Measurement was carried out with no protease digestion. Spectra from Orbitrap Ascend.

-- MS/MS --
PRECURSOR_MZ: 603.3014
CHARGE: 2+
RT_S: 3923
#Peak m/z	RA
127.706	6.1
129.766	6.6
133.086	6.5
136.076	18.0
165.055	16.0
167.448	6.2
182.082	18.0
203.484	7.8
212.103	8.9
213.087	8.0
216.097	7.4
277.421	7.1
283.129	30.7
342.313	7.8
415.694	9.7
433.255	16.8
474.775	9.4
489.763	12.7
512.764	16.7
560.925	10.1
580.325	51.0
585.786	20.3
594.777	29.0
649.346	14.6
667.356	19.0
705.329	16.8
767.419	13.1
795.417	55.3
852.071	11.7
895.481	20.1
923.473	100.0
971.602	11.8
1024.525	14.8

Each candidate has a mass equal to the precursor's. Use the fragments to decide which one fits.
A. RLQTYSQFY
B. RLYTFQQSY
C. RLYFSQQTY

Answer: C (RLYFSQQTY). Matches among the b and y ions: 3 for A, 4 for B and 9 for C.

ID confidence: very strong
Labelled peaks:
ion	m/z
imm(Y)	136.08
y1	182.08
int SQ	216.10
y2	283.13
b3	433.26
b8^2+	512.76
b4	580.33
b5-18	649.35
b5	667.36
a6	767.42
b6	795.42
a7	895.48
b7	923.47
b8	1024.53